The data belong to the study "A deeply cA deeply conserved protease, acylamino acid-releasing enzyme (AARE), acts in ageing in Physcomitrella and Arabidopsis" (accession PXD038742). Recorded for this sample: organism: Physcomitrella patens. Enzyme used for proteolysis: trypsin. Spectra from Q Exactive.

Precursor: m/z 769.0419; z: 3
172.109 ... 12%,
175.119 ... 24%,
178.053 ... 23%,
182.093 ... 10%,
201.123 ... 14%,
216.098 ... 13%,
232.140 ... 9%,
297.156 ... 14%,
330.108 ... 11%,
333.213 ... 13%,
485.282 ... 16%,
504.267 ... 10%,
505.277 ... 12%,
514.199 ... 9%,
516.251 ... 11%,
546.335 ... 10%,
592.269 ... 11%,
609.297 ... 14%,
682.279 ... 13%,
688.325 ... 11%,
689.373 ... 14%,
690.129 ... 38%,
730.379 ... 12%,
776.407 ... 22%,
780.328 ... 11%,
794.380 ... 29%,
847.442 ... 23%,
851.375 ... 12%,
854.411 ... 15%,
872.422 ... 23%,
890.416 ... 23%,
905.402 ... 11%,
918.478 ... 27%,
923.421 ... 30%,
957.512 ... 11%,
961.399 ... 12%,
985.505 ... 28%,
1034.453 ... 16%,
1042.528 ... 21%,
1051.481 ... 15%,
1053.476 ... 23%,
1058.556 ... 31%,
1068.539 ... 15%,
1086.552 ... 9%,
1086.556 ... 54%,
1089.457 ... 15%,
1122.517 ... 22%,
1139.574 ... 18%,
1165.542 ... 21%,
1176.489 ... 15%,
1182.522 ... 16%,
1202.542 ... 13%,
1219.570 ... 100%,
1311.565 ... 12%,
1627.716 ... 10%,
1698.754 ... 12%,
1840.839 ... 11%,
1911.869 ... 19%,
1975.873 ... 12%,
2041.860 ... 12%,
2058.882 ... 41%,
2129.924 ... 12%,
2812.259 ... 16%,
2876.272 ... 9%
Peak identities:
609.297  y5+
794.380  y7+
923.421  y8+
1051.481  y9+
1122.517  y10+
1219.570  y11+
516.251  b5+
872.422  b9+
985.505  b10+
1086.556  b11+
592.269  y5-NH3+
905.402  y8-H2O+
1034.453  y9-NH3+
1202.542  y11-NH3+
854.411  b9-H2O+
1068.539  b11-H2O+
957.512  a10+
1058.556  a11+
297.156  int(PAQ)
Top candidate: SSANRPASTLTPAQEGQNNSFK, 0.90
PTMs: none | Chemical formula: C95H153N31O36 | Precursor error: -2.4 ppm | Matched intensity: 40% | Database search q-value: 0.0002 | Protein match: NAD(P)-binding domain-containing protein (LOC112277312, A0A2K1IDM6) | Measured neutral mass: 2304.104 Da